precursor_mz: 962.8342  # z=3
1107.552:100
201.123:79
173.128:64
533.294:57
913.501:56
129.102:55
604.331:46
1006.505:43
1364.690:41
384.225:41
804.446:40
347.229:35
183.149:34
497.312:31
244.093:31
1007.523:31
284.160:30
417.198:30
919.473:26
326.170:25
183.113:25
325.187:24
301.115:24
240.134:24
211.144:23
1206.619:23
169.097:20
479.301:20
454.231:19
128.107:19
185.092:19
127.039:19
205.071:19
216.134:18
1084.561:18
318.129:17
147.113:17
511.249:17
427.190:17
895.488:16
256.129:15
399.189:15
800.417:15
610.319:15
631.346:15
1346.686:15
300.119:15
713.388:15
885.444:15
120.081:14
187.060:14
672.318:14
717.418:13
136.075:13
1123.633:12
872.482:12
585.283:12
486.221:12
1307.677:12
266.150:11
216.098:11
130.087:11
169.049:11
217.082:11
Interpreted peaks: 147.113 (y1), 347.229 (y3), 533.294 (y5), 604.331 (y6), 717.418 (y7), 804.446 (y8), 919.473 (y9), 1006.505 (y10), 1107.552 (y11), 1206.619 (y12), 1307.677 (y13), 1364.690 (y14), 201.123 (b2), 417.198 (b4), 585.283 (b6), 672.318 (b7), 800.417 (b8), 913.501 (b9), 1123.633 (b11), 129.102 (y1-H2O), 130.087 (y1-NH3), 1346.686 (y14-H2O), 183.113 (b2-H2O), 284.160 (b3-H2O), 399.189 (b4-H2O), 895.488 (b9-H2O), 173.128 (a2), 169.097 (int. PA), 183.149 (int. IP-CO), 211.144 (int. IP), 216.098 (int. NE-CO), 216.134 (int. SK), 217.082 (int. TD), 244.093 (int. NE), 256.129 (int. PAS), 300.119 (int. TTD-H2O), 301.115 (int. NEG), 318.129 (int. TTD), 325.187 (int. PIN), 384.225 (int. PASK), 454.231 (int. PINE), 497.312 (int. PASKI), 511.249 (int. PINEG), 610.319 (int. PINEGV)
Likeliest peptide: VTTDPASKIPINEGVGTVTSDSLAGESLK
P(correct): 99%
Mods: none
Formula: C123H208N32O47
Bonds covered: 19 of 28
Source protein: SMP domain-containing protein (AA0117_g7295, A0A177DEP0)
Location: 9-37
Neutral mass: 2885.481 Da

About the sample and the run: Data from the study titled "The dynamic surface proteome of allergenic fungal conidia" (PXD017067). Recorded for this sample: organism: Alternaria alternata; material: resting conidia. Proteins were proteolysed with trypsin. Which instrument? Q Exactive.